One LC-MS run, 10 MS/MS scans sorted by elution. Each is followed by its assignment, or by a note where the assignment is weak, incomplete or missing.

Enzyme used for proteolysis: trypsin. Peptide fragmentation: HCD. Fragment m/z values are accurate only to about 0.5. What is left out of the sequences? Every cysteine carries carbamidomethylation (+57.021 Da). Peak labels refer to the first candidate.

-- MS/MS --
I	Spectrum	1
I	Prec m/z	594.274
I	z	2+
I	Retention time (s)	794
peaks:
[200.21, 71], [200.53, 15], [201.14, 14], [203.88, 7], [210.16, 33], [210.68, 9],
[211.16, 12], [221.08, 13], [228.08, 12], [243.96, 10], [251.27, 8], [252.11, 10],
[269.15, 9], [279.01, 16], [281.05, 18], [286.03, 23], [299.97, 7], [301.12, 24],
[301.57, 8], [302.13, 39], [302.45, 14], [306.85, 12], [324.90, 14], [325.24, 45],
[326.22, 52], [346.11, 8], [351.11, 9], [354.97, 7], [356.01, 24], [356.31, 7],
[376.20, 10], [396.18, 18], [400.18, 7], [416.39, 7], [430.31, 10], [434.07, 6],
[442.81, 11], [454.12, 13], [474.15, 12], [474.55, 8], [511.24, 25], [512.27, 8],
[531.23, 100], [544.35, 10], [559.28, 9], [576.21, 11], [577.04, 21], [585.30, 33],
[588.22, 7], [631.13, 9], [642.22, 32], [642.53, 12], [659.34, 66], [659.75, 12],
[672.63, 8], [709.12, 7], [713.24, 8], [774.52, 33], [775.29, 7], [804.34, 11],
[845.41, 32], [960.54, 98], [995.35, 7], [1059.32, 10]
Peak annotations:
- 200.21: a2
- 210.16: b2-18
- 228.08: b2
- 325.24: b3-18
- 326.22: b3-17
- 396.18: b4-18
- 400.18: y3-17
- 474.15: y4
- 511.24: b5-18
- 531.23: y5
- 585.30: precursor-18^2
- 659.34: y6
- 774.52: y7
- 845.41: y8
- 960.54: y9
- 995.35: b10-18
- 1059.32: y10
Putative peptide: QVDAN[Deamidated]QGGNQR (prob. 0.99)
Chemical formula: C45H74N18O20; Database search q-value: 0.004; Measured neutral mass: 1186.533 Da

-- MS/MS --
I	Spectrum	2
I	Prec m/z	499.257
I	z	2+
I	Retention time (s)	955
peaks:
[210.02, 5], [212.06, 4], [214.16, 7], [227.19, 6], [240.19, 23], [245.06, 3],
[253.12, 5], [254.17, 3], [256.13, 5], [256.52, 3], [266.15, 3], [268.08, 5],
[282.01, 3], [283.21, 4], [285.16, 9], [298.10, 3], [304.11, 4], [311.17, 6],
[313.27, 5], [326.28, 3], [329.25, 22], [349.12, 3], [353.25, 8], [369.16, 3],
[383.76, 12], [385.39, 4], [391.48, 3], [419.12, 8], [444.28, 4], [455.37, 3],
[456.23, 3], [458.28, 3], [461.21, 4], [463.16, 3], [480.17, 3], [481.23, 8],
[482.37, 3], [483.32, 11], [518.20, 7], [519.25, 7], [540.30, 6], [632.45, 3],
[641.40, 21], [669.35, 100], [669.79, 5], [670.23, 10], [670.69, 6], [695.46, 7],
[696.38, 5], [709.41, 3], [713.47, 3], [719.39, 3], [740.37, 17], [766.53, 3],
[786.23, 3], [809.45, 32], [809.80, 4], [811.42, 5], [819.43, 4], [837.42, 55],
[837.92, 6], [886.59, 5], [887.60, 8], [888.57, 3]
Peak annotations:
- 268.08: b3-17
- 285.16: b3
- 311.17: y4-18
- 329.25: y4
- 383.76: b8^2
- 458.28: y5
- 483.32: b5
- 540.30: b6
- 641.40: a7
- 669.35: b7
- 809.45: a9
- 819.43: b9-18
- 837.42: b9
Putative peptide: GRAPTGEPAAA (prob. 0.99)
Chemical formula: C41H68N14O15; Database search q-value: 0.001; Measured neutral mass: 996.499 Da

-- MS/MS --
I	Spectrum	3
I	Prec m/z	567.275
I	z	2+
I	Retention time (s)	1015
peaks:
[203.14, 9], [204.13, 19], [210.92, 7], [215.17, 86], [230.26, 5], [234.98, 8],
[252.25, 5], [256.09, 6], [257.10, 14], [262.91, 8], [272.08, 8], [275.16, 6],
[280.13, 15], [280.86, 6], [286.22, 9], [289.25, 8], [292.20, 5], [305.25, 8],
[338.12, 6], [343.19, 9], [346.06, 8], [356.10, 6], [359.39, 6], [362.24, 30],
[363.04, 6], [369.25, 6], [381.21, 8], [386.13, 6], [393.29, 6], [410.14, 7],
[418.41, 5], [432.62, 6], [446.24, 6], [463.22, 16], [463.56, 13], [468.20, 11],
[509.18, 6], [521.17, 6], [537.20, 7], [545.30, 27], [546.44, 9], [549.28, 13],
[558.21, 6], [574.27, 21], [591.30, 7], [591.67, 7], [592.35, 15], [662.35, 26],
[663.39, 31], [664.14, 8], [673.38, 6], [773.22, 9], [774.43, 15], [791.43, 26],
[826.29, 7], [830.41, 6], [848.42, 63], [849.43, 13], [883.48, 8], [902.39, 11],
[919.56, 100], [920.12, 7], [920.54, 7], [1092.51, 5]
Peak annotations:
- 204.13: y2
- 215.17: b2
- 286.22: b3
- 305.25: y3
- 343.19: b4
- 362.24: y4
- 446.24: y5-17
- 463.22: y5
- 574.27: y6-18
- 592.35: y6
- 663.39: y7
- 774.43: y8-17
- 791.43: y8
- 830.41: y9-18
- 848.42: y9
- 849.43: y9 iso1
- 902.39: y10-17 or a10
- 919.56: y10
Putative peptide: DVAGQAQ[Deamidated]TGTGK (prob. 0.60); alternatively DVAGQ[Deamidated]AQTGTGK (prob. 0.40)
Same sequence; the site is what is uncertain.
Measured neutral mass: 1132.535 Da

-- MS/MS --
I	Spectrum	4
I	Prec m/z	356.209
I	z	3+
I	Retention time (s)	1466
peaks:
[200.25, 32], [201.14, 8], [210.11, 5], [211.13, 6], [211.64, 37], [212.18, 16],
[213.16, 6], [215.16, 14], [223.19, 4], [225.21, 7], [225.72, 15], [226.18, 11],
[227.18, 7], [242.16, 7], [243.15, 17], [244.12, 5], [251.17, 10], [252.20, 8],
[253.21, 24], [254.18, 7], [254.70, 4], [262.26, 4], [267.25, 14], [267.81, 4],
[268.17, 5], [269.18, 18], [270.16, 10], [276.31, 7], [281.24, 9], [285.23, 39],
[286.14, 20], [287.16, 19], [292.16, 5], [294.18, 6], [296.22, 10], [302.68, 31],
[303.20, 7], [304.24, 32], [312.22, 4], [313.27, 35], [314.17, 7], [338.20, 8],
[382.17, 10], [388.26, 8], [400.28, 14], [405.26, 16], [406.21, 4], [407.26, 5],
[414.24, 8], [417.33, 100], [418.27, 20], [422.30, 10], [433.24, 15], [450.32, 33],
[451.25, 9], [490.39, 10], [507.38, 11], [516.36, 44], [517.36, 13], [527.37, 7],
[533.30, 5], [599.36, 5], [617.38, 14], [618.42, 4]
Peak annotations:
- 200.25: b1
- 225.72: b3^2
- 267.25: b4-18^2
- 276.31: b4^2
- 285.23: a2
- 296.22: b2-17
- 304.24: y2
- 313.27: b2
- 400.28: y3-17
- 417.33: y3
- 418.27: y3 iso1
- 422.30: a3
- 450.32: b3
- 451.25: b3 iso1
- 516.36: y4
- 517.36: y4 iso1
- 617.38: y5
- 618.42: y5 iso1
Putative peptide: [Carbamyl]-RLHTVLER (prob. 0.85); alternatively none of these (prob. 0.15)
Chemical formula: C45H79N17O13; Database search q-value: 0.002; Measured neutral mass: 1065.605 Da

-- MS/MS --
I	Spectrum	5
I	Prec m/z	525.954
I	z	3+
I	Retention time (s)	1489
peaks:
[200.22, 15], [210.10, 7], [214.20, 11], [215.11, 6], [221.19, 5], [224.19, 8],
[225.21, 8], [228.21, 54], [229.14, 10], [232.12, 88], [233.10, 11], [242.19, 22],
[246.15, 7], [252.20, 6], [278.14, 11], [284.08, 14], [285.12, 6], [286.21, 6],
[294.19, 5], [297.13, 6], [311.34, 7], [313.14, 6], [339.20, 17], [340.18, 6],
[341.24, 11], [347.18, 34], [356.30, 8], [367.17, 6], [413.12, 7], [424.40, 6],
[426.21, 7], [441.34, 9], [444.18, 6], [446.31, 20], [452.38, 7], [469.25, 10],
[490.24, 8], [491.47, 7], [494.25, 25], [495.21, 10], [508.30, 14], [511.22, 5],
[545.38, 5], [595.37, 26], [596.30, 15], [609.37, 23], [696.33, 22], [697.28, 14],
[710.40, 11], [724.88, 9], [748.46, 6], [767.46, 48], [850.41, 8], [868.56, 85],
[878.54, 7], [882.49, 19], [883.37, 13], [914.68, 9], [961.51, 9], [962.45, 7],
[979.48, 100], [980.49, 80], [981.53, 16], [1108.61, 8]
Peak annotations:
- 214.20: a2
- 224.19: b2-18
- 225.21: b2-17
- 232.12: y2
- 242.19: b2
- 339.20: b3-17
- 347.18: y3
- 356.30: b3
- 413.12: y7^2
- 452.38: b4-17
- 469.25: b4
- 490.24: y9^2
- 494.25: y4
- 495.21: y4 iso1
- 545.38: y10-18^2
- 595.37: y5
- 696.33: y6
- 724.88: y13^2
- 882.49: y8
- 883.37: y8 iso1
- 979.48: y9
- 980.49: y9 iso1
Putative peptide: KLNIKPGQ[Deamidated]TTFDGR (prob. 0.95)
Chemical formula: C69H114N20O22; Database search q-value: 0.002; Measured neutral mass: 1574.840 Da

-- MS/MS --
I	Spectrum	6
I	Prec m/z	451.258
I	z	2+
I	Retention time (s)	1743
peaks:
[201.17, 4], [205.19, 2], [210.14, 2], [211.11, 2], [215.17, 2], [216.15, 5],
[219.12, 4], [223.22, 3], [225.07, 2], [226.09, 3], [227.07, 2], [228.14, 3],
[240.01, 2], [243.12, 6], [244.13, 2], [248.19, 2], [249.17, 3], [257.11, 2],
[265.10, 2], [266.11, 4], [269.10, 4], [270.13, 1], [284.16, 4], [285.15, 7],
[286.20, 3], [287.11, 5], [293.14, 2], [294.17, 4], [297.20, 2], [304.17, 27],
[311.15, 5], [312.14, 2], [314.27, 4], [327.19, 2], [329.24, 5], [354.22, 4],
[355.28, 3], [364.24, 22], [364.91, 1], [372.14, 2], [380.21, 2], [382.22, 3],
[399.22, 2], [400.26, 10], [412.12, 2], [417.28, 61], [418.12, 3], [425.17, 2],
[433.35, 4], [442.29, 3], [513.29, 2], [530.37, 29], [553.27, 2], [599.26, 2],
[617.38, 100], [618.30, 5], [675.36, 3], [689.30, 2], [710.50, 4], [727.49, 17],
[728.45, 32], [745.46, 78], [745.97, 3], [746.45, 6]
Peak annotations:
- 285.15: b3
- 287.11: y2-17
- 304.17: y2
- 354.22: b4-18
- 364.24: y6-18^2
- 372.14: b4
- 399.22: y3-18
- 400.26: y3-17
- 417.28: y3
- 418.12: y3 iso1
- 530.37: y4
- 617.38: y5
- 618.30: y5 iso1
- 727.49: b7
- 728.45: y6-17
- 745.46: y6
Putative peptide: GVQSILQ[Deamidated]R (prob. 0.99)
Chemical formula: C38H68N12O13; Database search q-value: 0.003; Measured neutral mass: 900.501 Da

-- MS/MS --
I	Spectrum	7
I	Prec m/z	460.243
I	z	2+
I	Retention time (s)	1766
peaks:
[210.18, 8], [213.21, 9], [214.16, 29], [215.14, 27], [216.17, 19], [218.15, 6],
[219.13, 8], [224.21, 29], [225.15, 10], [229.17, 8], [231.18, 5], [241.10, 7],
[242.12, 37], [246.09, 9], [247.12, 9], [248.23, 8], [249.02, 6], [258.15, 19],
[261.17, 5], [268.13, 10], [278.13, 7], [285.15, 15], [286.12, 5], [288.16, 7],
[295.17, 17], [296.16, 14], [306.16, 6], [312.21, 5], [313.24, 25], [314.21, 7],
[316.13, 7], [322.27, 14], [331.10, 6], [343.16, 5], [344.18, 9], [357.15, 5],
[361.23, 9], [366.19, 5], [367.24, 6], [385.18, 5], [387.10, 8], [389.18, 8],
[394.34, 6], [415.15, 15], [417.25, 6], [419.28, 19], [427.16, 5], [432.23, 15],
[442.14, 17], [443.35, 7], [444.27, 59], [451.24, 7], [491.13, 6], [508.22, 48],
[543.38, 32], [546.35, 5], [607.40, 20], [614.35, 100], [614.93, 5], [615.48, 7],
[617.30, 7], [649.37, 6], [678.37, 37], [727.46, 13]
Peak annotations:
- 214.16: a2
- 224.21: b2-18
- 242.12: b2
- 285.15: a3
- 288.16: y2-18
- 295.17: b3-18
- 306.16: y2
- 313.24: b3
- 394.34: b4-18
- 508.22: y3
- 607.40: y4
- 614.35: b5
- 678.37: y5
- 727.46: b6-18
Putative peptide: QLAVW[Oxidation]MR (prob. 0.60); alternatively QLAVWM[Oxidation]R (prob. 0.30)
Same sequence; the site is what is uncertain.
Measured neutral mass: 918.471 Da

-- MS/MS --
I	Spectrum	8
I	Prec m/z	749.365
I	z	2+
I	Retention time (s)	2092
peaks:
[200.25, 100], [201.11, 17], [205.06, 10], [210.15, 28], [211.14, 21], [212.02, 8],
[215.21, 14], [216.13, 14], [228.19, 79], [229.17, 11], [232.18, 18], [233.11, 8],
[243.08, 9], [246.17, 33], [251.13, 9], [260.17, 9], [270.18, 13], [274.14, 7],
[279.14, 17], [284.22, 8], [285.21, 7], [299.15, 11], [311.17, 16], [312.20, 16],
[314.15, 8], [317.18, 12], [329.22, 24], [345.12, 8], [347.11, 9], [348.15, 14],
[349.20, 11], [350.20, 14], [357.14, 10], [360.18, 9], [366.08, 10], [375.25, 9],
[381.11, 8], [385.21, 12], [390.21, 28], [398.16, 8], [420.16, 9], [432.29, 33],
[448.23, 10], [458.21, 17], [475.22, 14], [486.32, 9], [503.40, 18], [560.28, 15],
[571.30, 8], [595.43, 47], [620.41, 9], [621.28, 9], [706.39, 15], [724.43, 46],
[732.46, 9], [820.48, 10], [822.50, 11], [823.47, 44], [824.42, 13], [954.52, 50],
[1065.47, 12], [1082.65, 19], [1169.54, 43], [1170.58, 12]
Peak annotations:
- 200.25: a2
- 210.15: b2-18
- 228.19: b2
- 246.17: y2
- 311.17: b3-18
- 312.20: b3-17
- 329.22: b3
- 375.25: y3
- 398.16: b4-18
- 432.29: y4
- 595.43: y5
- 706.39: y6-18
- 724.43: y6
- 823.47: y7
- 824.42: y7 iso1
- 954.52: y8
- 1082.65: y9
- 1169.54: y10
- 1170.58: y10 iso1
Putative peptide: NLTSQMVEYGQ[Deamidated]VK (prob. 0.98)
Chemical formula: C64H104N16O23S; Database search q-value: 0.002; Measured neutral mass: 1496.715 Da

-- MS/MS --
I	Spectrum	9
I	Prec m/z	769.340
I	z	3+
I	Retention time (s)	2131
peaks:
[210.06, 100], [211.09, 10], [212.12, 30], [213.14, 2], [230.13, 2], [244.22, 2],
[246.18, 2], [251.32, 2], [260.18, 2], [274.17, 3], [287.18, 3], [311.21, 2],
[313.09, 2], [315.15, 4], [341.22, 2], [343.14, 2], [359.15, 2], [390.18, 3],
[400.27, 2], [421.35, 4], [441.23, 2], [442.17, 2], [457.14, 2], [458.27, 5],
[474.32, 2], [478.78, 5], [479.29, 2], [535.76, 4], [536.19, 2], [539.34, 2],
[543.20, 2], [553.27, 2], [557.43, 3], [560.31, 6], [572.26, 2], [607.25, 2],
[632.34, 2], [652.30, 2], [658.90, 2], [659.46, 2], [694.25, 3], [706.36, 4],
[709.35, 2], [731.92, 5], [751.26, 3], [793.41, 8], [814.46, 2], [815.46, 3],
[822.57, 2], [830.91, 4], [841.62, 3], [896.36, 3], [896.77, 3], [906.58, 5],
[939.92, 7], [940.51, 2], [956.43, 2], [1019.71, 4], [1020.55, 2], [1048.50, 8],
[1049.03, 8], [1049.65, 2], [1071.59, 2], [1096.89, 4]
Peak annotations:
- 458.27: y4
- 478.78: y8^2
- 658.90: y11^2
- 694.25: y12^2
- 830.91: y14^2
- 841.62: y7
- 896.36: y15^2
- 939.92: y16^2
- 956.43: y8
- 1048.50: y18^2
Putative peptide: LPGCSMCLAMNN[Deamidated]DRLNPGER (prob. 0.80); alternatively LPGCSMCLAMN[Deamidated]NDRLNPGER (prob. 0.15)
Same sequence; the site is what is uncertain.
Measured neutral mass: 2304.998 Da

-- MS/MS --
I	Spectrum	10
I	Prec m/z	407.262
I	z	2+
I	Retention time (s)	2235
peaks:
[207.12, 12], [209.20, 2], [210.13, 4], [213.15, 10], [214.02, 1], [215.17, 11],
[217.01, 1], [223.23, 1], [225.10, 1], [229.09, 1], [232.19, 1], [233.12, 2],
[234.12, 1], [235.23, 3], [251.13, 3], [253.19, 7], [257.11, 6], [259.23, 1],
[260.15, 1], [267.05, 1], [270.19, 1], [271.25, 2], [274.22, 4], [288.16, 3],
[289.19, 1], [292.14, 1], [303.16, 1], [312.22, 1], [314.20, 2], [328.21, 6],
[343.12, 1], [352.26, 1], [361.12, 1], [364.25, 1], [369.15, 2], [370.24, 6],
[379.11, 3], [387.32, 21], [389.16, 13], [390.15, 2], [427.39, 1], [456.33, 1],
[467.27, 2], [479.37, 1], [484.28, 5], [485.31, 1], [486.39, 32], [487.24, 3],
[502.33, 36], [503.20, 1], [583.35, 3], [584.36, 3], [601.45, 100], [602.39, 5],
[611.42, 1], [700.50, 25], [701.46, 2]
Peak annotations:
- 213.15: b2
- 257.11: y2-17
- 274.22: y2
- 328.21: b3
- 370.24: y3-17
- 387.32: y3
- 486.39: y4
- 487.24: y4 iso1
- 583.35: y5-18
- 584.36: y5-17
- 601.45: y5
- 602.39: y5 iso1
- 700.50: y6
- 701.46: y6 iso1
Putative peptide: LVDVLRV (prob. 0.99)
Chemical formula: C37H68N10O10; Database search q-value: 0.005; Measured neutral mass: 812.509 Da